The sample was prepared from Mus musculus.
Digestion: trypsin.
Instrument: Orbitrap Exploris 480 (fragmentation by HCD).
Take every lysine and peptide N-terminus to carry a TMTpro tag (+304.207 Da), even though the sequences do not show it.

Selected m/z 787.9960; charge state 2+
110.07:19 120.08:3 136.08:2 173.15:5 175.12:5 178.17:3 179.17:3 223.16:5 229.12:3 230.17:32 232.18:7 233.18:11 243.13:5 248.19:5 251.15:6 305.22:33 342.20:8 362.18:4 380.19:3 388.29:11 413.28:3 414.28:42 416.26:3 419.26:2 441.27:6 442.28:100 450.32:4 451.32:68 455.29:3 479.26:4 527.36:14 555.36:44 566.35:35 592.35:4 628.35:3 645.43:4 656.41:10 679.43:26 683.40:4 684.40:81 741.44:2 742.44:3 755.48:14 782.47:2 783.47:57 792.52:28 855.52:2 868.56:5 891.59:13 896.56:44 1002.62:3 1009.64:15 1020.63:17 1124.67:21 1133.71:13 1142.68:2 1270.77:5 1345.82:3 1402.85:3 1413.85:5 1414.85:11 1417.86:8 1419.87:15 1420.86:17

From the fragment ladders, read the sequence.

Charge 2+ and m/z 787.9960 put the neutral mass of the precursor at 1573.977 Da.

We read the y series from the C-terminus, starting from water plus a proton (19.018):
y1 451.32: +432.30 = K(+304.21)
y2 566.35: +115.03 = D
y3 679.43: +113.08 = L/I
y4 792.52: +113.09 = L/I
y5 891.59: +99.07 = V
y6 1020.63: +129.04 = E
y7 1133.71: +113.08 = L/I
From the last y ion to the intact peptide (MH+): 441.27 = H with the terminal +304.21

b ions in order from the N-terminus, measured from a proton (1.007):
b1 442.28: +441.27 = H with the terminal +304.21
b2 555.36: +113.08 = L/I
b3 684.40: +129.04 = E
b4 783.47: +99.07 = V
b5 896.56: +113.09 = L/I
b6 1009.64: +113.08 = L/I
b7 1124.67: +115.03 = D
Whole peptide (MH+, less water) minus the last b ion: 432.30 = K(+304.21)

Assigned peptide HIEVLIDK, theoretical mass 1573.969 Da. Telling L from I takes more than these masses.

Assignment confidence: 99%
Fragment ions: 442.28: b1, 684.40: b3, 451.32: y1, 783.47: b4, 555.36: b2, 896.56: b5, 414.28: a1, 566.35: y2, 305.22: tag ion, 792.52: y4, 679.43: y3, 1124.67: b7, 110.07: immonium H, 1020.63: y6, 1009.64: b6, 755.48: a4, 527.36: a2, 1133.71: y7, 891.59: y5, 656.41: a3, 342.20: internal-IEV, 441.27: internal-VLID, 243.13: internal-IE, 868.56: a5, 1002.62: y6-H2O, 455.29: internal-IEVL, 229.12: internal-EV